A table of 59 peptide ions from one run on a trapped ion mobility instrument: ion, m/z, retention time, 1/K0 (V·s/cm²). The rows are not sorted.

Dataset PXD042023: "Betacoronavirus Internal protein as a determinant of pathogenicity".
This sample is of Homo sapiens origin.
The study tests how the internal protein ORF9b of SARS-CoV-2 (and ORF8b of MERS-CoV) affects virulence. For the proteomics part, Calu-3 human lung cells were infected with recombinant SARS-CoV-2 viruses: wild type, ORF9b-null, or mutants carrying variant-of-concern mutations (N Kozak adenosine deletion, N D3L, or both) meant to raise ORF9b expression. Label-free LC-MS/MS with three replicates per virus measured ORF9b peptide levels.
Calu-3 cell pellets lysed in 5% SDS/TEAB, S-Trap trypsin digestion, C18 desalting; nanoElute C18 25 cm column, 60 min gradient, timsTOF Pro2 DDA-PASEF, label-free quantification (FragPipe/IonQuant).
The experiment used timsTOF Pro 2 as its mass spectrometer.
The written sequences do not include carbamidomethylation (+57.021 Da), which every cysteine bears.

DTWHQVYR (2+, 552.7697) RT 18.7 min; 1/K0 = 0.844
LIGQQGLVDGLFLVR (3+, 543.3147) RT 50.6 min; 1/K0 = 0.852
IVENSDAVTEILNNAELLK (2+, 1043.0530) RT 50.6 min; 1/K0 = 1.239
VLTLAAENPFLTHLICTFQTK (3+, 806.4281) RT 53.5 min; 1/K0 = 0.942
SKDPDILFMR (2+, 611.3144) RT 32.8 min; 1/K0 = 0.916
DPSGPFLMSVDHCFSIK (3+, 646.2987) RT 44.9 min; 1/K0 = 0.929
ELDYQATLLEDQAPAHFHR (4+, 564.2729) RT 36.6 min; 1/K0 = 0.844
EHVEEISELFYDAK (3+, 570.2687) RT 40.1 min; 1/K0 = 0.851
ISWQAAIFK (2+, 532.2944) RT 41.5 min; 1/K0 = 0.841
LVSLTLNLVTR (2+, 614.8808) RT 44.1 min; 1/K0 = 0.930
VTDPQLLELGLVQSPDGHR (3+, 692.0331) RT 42.0 min; 1/K0 = 0.965
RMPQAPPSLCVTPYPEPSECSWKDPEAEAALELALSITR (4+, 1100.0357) RT 53.0 min; 1/K0 = 1.079
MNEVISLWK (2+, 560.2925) RT 40.6 min; 1/K0 = 0.883
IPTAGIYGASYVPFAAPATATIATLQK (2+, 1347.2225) RT 51.4 min; 1/K0 = 1.422
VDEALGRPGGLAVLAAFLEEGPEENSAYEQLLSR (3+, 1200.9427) RT 56.0 min; 1/K0 = 1.158
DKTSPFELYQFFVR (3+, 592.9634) RT 51.0 min; 1/K0 = 0.848
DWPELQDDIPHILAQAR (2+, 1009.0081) RT 48.9 min; 1/K0 = 1.232
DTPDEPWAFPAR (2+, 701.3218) RT 39.9 min; 1/K0 = 0.947
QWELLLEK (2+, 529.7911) RT 41.0 min; 1/K0 = 0.878
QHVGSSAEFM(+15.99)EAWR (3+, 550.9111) RT 25.3 min; 1/K0 = 0.783
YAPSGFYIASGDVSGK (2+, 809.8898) RT 36.1 min; 1/K0 = 1.031
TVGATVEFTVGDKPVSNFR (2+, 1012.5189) RT 36.5 min; 1/K0 = 1.234
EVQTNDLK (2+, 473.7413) RT 11.4 min; 1/K0 = 0.803
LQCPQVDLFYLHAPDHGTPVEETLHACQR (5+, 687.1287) RT 40.8 min; 1/K0 = 0.947
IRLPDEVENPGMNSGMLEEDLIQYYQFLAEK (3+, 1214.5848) RT 54.9 min; 1/K0 = 1.148
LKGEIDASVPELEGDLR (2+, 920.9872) RT 38.2 min; 1/K0 = 1.124
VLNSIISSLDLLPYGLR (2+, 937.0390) RT 55.3 min; 1/K0 = 1.146
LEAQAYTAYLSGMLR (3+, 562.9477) RT 47.4 min; 1/K0 = 0.858
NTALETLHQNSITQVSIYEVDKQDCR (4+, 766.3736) RT 37.6 min; 1/K0 = 0.976
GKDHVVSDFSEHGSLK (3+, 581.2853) RT 16.1 min; 1/K0 = 0.840
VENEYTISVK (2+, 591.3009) RT 24.7 min; 1/K0 = 0.878
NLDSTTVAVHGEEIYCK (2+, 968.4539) RT 29.1 min; 1/K0 = 1.237
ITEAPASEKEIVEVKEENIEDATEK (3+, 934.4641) RT 31.3 min; 1/K0 = 1.098
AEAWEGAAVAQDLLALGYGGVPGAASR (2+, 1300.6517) RT 53.9 min; 1/K0 = 1.385
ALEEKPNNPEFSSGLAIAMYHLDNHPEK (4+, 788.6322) RT 39.4 min; 1/K0 = 1.014
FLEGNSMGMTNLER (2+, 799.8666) RT 36.8 min; 1/K0 = 1.049
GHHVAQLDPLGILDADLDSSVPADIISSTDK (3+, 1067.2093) RT 52.3 min; 1/K0 = 1.087
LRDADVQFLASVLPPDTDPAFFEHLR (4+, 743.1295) RT 51.7 min; 1/K0 = 0.975
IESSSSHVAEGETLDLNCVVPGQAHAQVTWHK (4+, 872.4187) RT 36.2 min; 1/K0 = 1.024
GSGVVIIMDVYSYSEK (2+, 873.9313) RT 46.3 min; 1/K0 = 1.107
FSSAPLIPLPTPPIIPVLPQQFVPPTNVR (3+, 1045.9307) RT 58.3 min; 1/K0 = 1.060
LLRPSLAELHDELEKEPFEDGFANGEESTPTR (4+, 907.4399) RT 43.3 min; 1/K0 = 1.042
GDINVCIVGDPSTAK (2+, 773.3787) RT 33.8 min; 1/K0 = 1.025
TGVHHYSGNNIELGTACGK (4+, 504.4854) RT 16.9 min; 1/K0 = 0.797
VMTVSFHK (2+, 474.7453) RT 18.6 min; 1/K0 = 0.820
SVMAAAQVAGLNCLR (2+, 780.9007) RT 38.9 min; 1/K0 = 1.100
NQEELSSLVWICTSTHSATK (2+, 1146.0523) RT 40.8 min; 1/K0 = 1.366
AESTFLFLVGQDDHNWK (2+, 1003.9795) RT 44.7 min; 1/K0 = 1.247
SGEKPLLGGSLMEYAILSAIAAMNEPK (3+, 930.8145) RT 58.2 min; 1/K0 = 0.987
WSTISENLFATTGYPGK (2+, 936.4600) RT 44.3 min; 1/K0 = 1.132
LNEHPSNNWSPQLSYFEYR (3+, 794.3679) RT 40.1 min; 1/K0 = 0.900
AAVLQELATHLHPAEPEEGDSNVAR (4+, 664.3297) RT 38.7 min; 1/K0 = 0.956
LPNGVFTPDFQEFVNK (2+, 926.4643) RT 47.6 min; 1/K0 = 1.158
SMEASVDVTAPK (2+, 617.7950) RT 24.8 min; 1/K0 = 0.934
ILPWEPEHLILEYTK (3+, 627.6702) RT 48.3 min; 1/K0 = 0.871
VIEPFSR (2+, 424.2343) RT 24.7 min; 1/K0 = 0.774
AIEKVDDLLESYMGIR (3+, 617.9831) RT 47.4 min; 1/K0 = 0.885
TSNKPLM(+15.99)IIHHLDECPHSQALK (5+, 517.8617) RT 24.5 min; 1/K0 = 0.799
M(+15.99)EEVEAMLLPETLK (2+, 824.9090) RT 44.6 min; 1/K0 = 1.075